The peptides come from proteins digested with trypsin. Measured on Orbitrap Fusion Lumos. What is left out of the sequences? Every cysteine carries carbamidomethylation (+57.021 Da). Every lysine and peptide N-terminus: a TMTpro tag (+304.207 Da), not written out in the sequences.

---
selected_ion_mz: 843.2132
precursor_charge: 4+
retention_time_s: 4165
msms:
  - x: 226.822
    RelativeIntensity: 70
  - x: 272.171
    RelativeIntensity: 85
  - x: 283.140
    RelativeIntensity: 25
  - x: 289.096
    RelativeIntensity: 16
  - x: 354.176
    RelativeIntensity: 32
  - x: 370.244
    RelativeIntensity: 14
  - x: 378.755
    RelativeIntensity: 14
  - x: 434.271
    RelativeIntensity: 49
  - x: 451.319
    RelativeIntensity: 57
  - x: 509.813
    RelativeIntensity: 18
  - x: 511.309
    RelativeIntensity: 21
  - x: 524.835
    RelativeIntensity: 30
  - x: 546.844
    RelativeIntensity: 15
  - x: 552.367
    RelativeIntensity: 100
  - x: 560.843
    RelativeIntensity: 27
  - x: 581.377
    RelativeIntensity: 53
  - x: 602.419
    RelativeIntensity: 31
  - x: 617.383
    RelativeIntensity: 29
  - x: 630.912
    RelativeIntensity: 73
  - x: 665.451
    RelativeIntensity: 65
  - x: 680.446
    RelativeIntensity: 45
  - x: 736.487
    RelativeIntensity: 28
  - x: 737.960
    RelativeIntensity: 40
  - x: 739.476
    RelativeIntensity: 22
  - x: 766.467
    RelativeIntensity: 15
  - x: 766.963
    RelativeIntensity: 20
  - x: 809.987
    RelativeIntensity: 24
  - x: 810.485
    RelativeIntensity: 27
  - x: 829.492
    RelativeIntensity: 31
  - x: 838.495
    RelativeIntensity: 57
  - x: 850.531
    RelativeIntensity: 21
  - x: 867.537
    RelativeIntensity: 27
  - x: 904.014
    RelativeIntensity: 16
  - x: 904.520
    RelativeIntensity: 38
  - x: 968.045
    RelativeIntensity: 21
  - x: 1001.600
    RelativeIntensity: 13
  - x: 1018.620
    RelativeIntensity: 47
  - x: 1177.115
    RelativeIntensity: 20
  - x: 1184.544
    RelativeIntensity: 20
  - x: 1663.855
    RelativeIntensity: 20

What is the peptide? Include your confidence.
DKPVIVVDGSGMQCQEPANALTK, secure, 99%

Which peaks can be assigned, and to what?
451.319 [y(1)+ +K]; 552.367 [y(2)+ +T]; 665.451 [y(3)+ +L]; 736.487 [y(4)+ +A]; 850.531 [y(5)+ +N]; 1018.620 [y(7)+ +PA]; 509.813 [y(7)++]; 524.835 [b(4)++]; 581.377 [b(5)++ +I]; 630.912 [b(6)++ +V]; 680.446 [b(7)++ +V]; 737.960 [b(8)++ +D]; 766.467 [b(9)++ +G]; 809.987 [b(10)++ +S]; 838.495 [b(11)++ +G]; 904.014 [b(12)++ +M]; 968.045 [b(13)++ +Q]; 1001.600 [y(7)-NH3+]; 829.492 [b(11)-H2O++]; 283.140 [internal-PAN]; 289.096 [internal-QC]; 354.176 [internal-PANA]; 766.963 [b(9)++ iso1]; 810.485 [b(10)++ iso1]

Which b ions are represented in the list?
b4, b5, b6, b7, b8, b9, b10, b11, b12 and b13.

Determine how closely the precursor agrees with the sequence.
Since the calculated m/z is 843.2136, the error works out to -0.5 ppm.